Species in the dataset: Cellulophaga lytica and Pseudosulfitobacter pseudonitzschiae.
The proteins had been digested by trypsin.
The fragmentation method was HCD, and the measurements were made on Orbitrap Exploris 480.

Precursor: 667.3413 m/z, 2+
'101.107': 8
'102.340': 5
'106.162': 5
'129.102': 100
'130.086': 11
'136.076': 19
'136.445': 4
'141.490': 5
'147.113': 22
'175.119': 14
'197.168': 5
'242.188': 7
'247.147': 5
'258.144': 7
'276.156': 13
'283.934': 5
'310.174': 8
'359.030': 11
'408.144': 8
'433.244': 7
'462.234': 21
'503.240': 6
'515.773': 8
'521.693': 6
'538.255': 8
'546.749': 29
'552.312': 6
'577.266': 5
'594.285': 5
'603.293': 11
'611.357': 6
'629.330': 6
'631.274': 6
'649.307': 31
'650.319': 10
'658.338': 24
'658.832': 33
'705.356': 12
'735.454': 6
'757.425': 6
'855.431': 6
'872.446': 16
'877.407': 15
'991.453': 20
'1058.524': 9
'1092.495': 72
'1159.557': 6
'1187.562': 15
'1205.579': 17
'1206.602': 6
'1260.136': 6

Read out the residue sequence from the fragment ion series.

Converting the precursor at m/z 667.3413 (2+) to neutral mass gives 1332.668 Da.

y series, reading in from the C-terminus, initial value water plus a proton (19.018):
y1 147.113: +128.095 = K
y2 276.156: +129.043 = E
y3 462.234: +186.078 = W
y4 577.266: +115.032 = D
y5 705.356: +128.090 = K
y7 877.407: +172.051 = tentatively D + G, order unknown
y8 991.453: +114.046 = N
y9 1092.495: +101.042 = T
y10 1205.579: +113.084 = L/I
From the final y ion to the full peptide (MH+): 128.10 = K

Series: b; read from: N-terminus; start: a proton (1.007):
b2 242.188: +241.181 = tentatively K + L/I, order unknown
b? 629.330: +387.142 = residues left unassigned
b? 757.425: +128.095 = K
b? 872.446: +115.021 = D
b? 1058.524: +186.078 = W
b? 1187.562: +129.038 = E
From the last b ion to the whole peptide (MH+, less water): 128.10 = K

Partial sequence: KLTN<172.051>KDWEK. I and L are not distinguished.

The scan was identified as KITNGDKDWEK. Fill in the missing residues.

GD accounts for the 172.051 gap (calc. 172.048).
The whole peptide comes to 1332.667 Da, against 1332.668 measured.

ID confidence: confident, 99%
Peak assignments: a1 at 101.107, y1-H2O at 129.102, y1-NH3 at 130.086, y1 at 147.113, b2 at 242.188, y2-H2O at 258.144, y2 at 276.156, y3 at 462.234, y9^2+ at 546.749, y4 at 577.266, b10^2+ at 594.285, y10^2+ at 603.293, b6 at 629.330, parent-H2O^2+ at 658.338, parent-NH3^2+ at 658.832, y5 at 705.356, b7 at 757.425, b8-NH3 at 855.431, b8 at 872.446, y7 at 877.407, y8 at 991.453, b9 at 1058.524, y9 at 1092.495, b10 at 1187.562, y10 at 1205.579